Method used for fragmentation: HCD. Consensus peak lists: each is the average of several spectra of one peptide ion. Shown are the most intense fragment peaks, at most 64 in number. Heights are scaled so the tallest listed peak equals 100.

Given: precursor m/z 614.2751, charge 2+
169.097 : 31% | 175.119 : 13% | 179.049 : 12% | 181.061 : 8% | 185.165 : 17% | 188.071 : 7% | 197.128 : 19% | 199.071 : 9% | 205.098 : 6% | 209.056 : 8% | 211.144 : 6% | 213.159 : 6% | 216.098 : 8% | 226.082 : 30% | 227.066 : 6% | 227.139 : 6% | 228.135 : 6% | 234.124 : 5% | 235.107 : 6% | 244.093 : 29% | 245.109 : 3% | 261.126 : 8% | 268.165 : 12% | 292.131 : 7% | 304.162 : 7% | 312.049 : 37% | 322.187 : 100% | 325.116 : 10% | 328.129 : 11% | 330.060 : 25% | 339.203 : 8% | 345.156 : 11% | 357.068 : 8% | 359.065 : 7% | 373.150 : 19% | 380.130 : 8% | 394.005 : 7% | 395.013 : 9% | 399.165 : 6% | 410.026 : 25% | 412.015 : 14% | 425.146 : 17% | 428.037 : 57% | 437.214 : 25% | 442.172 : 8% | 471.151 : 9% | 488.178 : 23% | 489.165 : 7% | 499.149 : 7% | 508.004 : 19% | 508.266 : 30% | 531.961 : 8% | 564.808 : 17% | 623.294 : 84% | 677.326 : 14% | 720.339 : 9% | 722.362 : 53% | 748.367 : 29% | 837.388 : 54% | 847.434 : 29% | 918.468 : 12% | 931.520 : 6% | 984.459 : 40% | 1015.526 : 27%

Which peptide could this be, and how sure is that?
ENFDVWDFR
ID confidence: 99%

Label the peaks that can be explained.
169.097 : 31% ? | 175.119 : 13% y1+ | 179.049 : 12% ? | 181.061 : 8% ? | 185.165 : 17% ? | 188.071 : 7% ? | 197.128 : 19% ? | 199.071 : 9% ? | 205.098 : 6% ? | 209.056 : 8% ? | 211.144 : 6% ? | 213.159 : 6% ? | 216.098 : 8% a2+ | 226.082 : 30% b2-H2O+ | 227.066 : 6% b2-NH3+ | 227.139 : 6% ? | 228.135 : 6% ? | 234.124 : 5% ? | 235.107 : 6% ? | 244.093 : 29% b2+ | 245.109 : 3% ? | 261.126 : 8% ? | 268.165 : 12% ? | 292.131 : 7% ? | 304.162 : 7% ? | 312.049 : 37% ? | 322.187 : 100% y2+ | 325.116 : 10% ? | 328.129 : 11% ? | 330.060 : 25% ? | 339.203 : 8% ? | 345.156 : 11% ? | 357.068 : 8% ? | 359.065 : 7% ? | 373.150 : 19% b3-H2O+ | 380.130 : 8% ? | 394.005 : 7% ? | 395.013 : 9% ? | 399.165 : 6% ? | 410.026 : 25% ? | 412.015 : 14% ? | 425.146 : 17% ? | 428.037 : 57% ? | 437.214 : 25% y3+ | 442.172 : 8% ? | 471.151 : 9% ? | 488.178 : 23% b4-H2O+ | 489.165 : 7% b4-NH3+ | 499.149 : 7% ? | 508.004 : 19% ? | 508.266 : 30% ? | 531.961 : 8% ? | 564.808 : 17% ? | 623.294 : 84% y4+ | 677.326 : 14% ? | 720.339 : 9% ? | 722.362 : 53% y5+ | 748.367 : 29% ? | 837.388 : 54% y6+ | 847.434 : 29% ? | 918.468 : 12% ? | 931.520 : 6% ? | 984.459 : 40% y7+ | 1015.526 : 27% ?